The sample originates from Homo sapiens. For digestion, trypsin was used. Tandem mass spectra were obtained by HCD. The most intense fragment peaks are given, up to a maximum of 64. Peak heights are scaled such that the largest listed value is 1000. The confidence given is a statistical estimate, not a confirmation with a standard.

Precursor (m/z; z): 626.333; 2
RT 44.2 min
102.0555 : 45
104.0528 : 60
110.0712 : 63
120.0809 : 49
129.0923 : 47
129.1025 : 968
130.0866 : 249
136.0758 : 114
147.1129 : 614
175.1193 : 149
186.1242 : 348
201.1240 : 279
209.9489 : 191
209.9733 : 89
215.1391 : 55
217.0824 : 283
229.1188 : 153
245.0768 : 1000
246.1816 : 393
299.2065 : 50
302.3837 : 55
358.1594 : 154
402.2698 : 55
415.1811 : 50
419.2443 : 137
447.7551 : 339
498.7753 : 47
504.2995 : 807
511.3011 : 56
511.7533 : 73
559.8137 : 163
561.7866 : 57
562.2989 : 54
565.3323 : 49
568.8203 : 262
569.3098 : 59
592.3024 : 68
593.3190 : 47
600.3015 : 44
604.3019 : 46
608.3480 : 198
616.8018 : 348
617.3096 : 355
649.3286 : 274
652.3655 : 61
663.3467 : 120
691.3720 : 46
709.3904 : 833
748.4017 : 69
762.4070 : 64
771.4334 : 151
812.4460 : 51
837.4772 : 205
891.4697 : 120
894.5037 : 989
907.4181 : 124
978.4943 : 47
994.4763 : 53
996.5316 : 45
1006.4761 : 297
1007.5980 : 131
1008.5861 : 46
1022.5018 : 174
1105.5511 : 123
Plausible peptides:
1) DEIGKGSYGVVK	secure
Modifications: none; Molecular formula: C55H90N14O19; Monoisotopic mass: 1250.6507 Da; Explained intensity: 70%; Cleavages seen: 11 of 11; Protein match: Calcium/calmodulin-dependent protein kinase kinase 2 (CAMKK2, Q96RR4); Residues: 169-180; Taxon: Homo sapiens; Precursor neutral mass: 1250.651 Da; Order not shown by the fragments: none
Fragment annotation: b2 245.0768, y9 894.5037, y1-18 129.1025, y7 709.3904, y10^2 504.2995, y1 147.1129, y2 246.1816, GK internal 186.1242, y9^2 447.7551, b10 1006.4761, a2 217.0824, y11^2 568.8203, y1-17 130.0866, y8 837.4772, y11-18^2 559.8137, b3 358.1594, y8^2 419.2443, y10 1007.5980, b9 907.4181, b11 1105.5511, immonium Y 136.0758, y6 652.3655, y4 402.2698, IGK internal 299.2065, b4 415.1811, y5 565.3323, a10 978.4943, y7-18 691.3720, immonium E 102.0555, b6 600.3015